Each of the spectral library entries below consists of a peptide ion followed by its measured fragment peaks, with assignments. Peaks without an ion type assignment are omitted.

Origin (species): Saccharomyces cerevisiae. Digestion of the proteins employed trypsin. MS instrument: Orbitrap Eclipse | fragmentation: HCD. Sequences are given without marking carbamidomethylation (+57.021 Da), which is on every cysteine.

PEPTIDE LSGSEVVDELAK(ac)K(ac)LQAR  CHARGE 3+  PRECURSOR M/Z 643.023
<peak mz="173.1289" i="0.130"/> [a2]
<peak mz="175.1196" i="0.489"/> [y1]
<peak mz="201.1238" i="0.136"/> [b2]
<peak mz="246.1570" i="0.255"/> [y2]
<peak mz="374.2158" i="0.399"/> [y3]
<peak mz="414.2591" i="0.181"/> [y6^2]
<peak mz="487.2998" i="0.749"/> [y4]
<peak mz="573.2887" i="0.161"/> [b6]
<peak mz="657.4056" i="1.000"/> [y5]
<peak mz="787.3841" i="0.171"/> [b8]
<peak mz="827.5118" i="0.703"/> [y6]
<peak mz="898.4175" i="0.119"/> [b9-H2O]
<peak mz="898.5484" i="0.775"/> [y7]
<peak mz="916.4297" i="0.192"/> [b9]
<peak mz="1011.6298" i="0.143"/> [y8]
<peak mz="1255.7021" i="0.213"/> [y10]
<peak mz="1354.7722" i="0.113"/> [y11]
Probability: 90%